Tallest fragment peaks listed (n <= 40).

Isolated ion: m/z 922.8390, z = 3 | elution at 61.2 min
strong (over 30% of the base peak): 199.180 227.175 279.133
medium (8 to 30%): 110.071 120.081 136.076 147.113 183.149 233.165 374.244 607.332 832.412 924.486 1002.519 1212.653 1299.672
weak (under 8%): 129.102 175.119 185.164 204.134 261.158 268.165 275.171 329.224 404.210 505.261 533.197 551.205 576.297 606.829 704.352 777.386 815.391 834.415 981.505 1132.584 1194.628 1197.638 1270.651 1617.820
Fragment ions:
y(1)	147.113
y(2)	204.134
y(3)	275.171
y(4)	404.210
y(5)	505.261
y(6)	576.297
y(7)	704.352
y(8)	832.412
y(10)	1002.519
y(12)	1212.653
y(12)++	606.829
y(13)	1299.672
y(24)++	1270.651
b(2)	227.175
b(3)	374.244
y(1)-H2O	129.102
y(8)-NH3	815.391
a(2)	199.180
internal LF-CO	233.165
internal LF	261.158
internal PLG	268.165
Imm-H	110.071
Imm-F	120.081
y(12)++ 13C	607.332
Putative peptide: ILFLNNAINHGIFSPLGIQQATEAGK - 99%
Calculated monoisotopic mass: 2765.4864 Da
Precursor error: +3.2 ppm
Bond coverage: 13 of 25
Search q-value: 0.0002
Precursor neutral mass: 2765.495 Da
Stretches of unproven order: L4-F13, P15-L16, G17-I18

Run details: The proteins underwent trypsin digestion. Spectra were recorded on Q Exactive using HCD fragmentation.